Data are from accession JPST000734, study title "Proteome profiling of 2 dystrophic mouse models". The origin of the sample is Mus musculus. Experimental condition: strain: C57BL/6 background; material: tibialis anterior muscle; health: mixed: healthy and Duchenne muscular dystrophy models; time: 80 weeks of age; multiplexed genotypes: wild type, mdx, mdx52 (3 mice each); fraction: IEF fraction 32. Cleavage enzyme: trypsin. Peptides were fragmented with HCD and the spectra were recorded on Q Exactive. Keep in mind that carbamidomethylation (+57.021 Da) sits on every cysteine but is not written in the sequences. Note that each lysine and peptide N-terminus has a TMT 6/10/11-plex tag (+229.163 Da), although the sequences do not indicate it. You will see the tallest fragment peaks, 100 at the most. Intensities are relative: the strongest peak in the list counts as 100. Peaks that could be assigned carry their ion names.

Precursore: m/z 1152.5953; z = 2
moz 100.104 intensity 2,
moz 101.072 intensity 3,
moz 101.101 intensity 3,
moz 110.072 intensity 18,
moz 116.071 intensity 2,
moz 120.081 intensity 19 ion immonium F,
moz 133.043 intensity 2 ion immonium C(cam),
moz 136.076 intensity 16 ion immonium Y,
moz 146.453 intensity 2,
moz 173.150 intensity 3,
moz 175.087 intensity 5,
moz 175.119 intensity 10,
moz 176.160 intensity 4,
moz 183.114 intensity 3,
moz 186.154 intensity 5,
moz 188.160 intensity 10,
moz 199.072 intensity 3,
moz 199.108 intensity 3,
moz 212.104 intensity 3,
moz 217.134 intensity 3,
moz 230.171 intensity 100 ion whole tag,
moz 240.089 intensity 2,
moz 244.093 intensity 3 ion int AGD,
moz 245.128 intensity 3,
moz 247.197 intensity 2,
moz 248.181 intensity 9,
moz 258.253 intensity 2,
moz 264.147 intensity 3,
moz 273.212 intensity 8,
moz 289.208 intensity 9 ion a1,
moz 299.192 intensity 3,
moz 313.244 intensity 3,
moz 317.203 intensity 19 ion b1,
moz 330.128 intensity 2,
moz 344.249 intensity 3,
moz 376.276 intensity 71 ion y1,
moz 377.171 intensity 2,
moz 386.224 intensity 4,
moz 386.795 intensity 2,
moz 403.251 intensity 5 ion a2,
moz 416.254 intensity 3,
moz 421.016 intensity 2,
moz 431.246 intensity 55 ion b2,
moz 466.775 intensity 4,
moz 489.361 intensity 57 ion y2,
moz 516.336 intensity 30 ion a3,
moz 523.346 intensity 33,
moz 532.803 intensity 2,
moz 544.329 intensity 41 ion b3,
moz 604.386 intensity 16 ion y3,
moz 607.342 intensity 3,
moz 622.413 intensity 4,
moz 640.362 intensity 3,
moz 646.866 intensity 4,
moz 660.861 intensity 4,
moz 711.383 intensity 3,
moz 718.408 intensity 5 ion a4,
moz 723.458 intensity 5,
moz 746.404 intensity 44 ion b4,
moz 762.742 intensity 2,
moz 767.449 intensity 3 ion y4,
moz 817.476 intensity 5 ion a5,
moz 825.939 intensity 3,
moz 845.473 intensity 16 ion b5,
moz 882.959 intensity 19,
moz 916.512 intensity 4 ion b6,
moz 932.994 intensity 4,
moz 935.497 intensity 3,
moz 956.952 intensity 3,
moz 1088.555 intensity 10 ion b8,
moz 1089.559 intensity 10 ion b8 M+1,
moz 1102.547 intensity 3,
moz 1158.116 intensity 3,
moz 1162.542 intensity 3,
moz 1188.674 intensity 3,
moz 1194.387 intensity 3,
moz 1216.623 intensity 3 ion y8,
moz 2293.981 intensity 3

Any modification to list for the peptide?
Yes, oxidation on W4.

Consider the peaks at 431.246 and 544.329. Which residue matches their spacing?
gap=113.083; residue=leucine or isoleucine (L/I); residue mass=113.084

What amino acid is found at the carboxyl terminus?
Lysine [K].

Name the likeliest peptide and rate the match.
{"SNIW(ox)VAGDAACFYDIK": "90%"}

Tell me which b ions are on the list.
b1, b2, b3, b4, b5, b6 and b8.

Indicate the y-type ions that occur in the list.
y1, y2, y3, y4 and y8.